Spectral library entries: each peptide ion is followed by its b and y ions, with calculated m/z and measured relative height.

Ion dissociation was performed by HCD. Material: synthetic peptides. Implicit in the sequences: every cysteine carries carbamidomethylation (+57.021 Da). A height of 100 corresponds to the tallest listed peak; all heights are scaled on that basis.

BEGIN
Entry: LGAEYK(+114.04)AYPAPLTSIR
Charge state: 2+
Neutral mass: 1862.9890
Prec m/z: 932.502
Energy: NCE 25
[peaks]
m=1493.811 i=4 [y12]
m=1489.769 i=1 [b13]
m=1388.721 i=2 [b12]
m=1330.748 i=12 [y11]
m=1178.584 i=9 [b10]
m=1107.547 i=2 [b9]
m=1088.610 i=47 [y10]
m=1017.573 i=48 [y9]
m=1010.494 i=49 [b8]
m=875.960 i=11 [y15^2]
m=854.509 i=100 [y8]
m=847.431 i=29 [b7]
m=811.930 i=4 [y13^2]
m=776.394 i=22 [b6]
m=757.457 i=5 [y7]
m=747.409 i=11 [y12^2]
m=686.420 i=18 [y6]
m=665.878 i=5 [y11^2]
m=534.256 i=6 [b5]
m=476.283 i=4 [y4]
m=375.235 i=4 [y3]
m=371.193 i=3 [b4]
m=288.203 i=1 [y2]
m=242.150 i=2 [b3]
m=175.119 i=4 [y1]
m=171.113 i=1 [b2]
END

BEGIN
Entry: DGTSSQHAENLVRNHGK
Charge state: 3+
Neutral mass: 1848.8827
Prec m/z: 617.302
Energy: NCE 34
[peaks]
m=1274.671 i=4 [y11]
m=1137.612 i=25 [y10]
m=1066.575 i=19 [y9]
m=937.533 i=15 [y8]
m=913.365 i=4 [b9]
m=852.396 i=10 [b16^2]
m=839.424 i=21 [y15^2]
m=823.885 i=7 [b15^2]
m=823.490 i=7 [y7]
m=788.901 i=100 [y14^2]
m=755.356 i=5 [b14^2]
m=745.385 i=61 [y13^2]
m=713.285 i=5 [b7]
m=710.406 i=19 [y6]
m=701.869 i=22 [y12^2]
m=698.334 i=6 [b13^2]
m=637.839 i=97 [y11^2]
m=569.310 i=41 [y10^2]
m=533.791 i=10 [y9^2]
m=469.270 i=10 [y8^2]
m=455.236 i=7 [y4]
m=341.193 i=11 [y3]
m=274.103 i=29 [b3]
m=204.134 i=39 [y2]
m=173.056 i=23 [b2]
m=147.113 i=28 [y1]
END

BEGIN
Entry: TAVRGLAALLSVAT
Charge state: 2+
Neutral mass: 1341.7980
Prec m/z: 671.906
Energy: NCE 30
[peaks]
m=1152.710 i=28 [b12]
m=1053.641 i=49 [b11]
m=966.609 i=45 [b10]
m=853.525 i=100 [b9]
m=740.441 i=73 [b8]
m=669.404 i=15 [b7]
m=612.377 i=3 [b13^2]
m=603.371 i=2 [y6]
m=598.367 i=8 [b6]
m=527.324 i=37 [b11^2]
m=490.287 i=1 [y5]
m=485.283 i=1 [b5]
m=483.808 i=36 [b10^2]
m=428.262 i=5 [b4]
m=427.266 i=64 [b9^2]
m=377.203 i=5 [y4]
m=370.724 i=23 [b8^2]
m=290.171 i=2 [y3]
m=272.160 i=17 [b3]
m=191.103 i=30 [y2]
m=173.092 i=48 [b2]
m=120.066 i=12 [y1]
END

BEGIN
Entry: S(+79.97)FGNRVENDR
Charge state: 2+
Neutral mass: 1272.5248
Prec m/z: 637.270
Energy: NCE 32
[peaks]
m=1099.420 i=2 [b9]
m=984.393 i=4 [b8]
m=870.351 i=1 [b7]
m=642.240 i=1 [b5]
m=632.300 i=12 [y5]
m=553.771 i=100 [y9^2]
m=533.231 i=9 [y4]
m=480.236 i=22 [y8^2]
m=451.726 i=4 [y7^2]
m=404.189 i=12 [y3]
m=394.704 i=4 [y6^2]
m=290.146 i=4 [y2]
m=175.119 i=53 [y1]
END

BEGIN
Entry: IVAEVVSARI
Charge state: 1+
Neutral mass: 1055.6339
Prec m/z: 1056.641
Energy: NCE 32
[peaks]
m=943.557 i=100 [y9]
m=925.547 i=11 [b9]
m=773.452 i=1 [y7]
m=698.408 i=2 [b7]
m=644.409 i=14 [y6]
m=611.376 i=4 [b6]
m=545.341 i=2 [y5]
m=512.308 i=15 [b5]
m=446.272 i=2 [y4]
m=413.239 i=20 [b4]
m=359.240 i=3 [y3]
m=288.203 i=2 [y2]
m=284.197 i=4 [b3]
m=213.160 i=4 [b2]
END